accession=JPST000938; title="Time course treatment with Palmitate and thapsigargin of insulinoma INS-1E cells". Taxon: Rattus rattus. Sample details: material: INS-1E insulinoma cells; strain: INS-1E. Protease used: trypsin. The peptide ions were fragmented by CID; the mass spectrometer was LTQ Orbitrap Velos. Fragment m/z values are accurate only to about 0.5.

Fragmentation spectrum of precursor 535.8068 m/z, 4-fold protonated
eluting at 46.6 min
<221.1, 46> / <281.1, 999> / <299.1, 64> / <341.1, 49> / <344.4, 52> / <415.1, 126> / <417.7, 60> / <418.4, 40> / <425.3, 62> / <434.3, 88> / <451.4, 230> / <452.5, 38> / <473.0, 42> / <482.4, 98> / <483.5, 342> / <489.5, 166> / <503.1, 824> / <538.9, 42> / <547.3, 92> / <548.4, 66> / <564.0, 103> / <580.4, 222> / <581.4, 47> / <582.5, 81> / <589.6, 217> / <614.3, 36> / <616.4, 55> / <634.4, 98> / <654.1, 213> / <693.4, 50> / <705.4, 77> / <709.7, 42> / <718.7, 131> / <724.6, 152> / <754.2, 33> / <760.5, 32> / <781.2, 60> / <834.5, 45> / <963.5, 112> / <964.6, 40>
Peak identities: 425.3 [y4²⁺]; 434.3 [b1]; 451.4 [y1]; 452.5 [y1 13C]; 482.4 [b6²⁺]; 489.5 [y5²⁺]; 503.1 [y10³⁺]; 538.9 [b7²⁺]; 547.3 [b2]; 580.4 [y2]; 581.4 [y2 13C]; 582.5 [b8²⁺]; 589.6 [y7²⁺]; 616.4 [b3-H2O]; 634.4 [b3]; 654.1 [y8²⁺]; 693.4 [y3]; 705.4 [b4]; 718.7 [y9²⁺]; 724.6 [b10²⁺]; 754.2 [y10²⁺]; 781.2 [b11²⁺]; 834.5 [b5]; 963.5 [b6]; 964.6 [b6 13C]
Putative peptide: (itraq8)-ELSAEELSQRLEK(itraq8) [confident, 99%]
Formula: C78[13C]14H158N24[15N]2O31
Calculated monoisotopic mass: 2139.1997 Da
Matched intensity: 61%
Bonds covered: 12 of 12
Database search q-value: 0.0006
Measured neutral mass: 2139.198 Da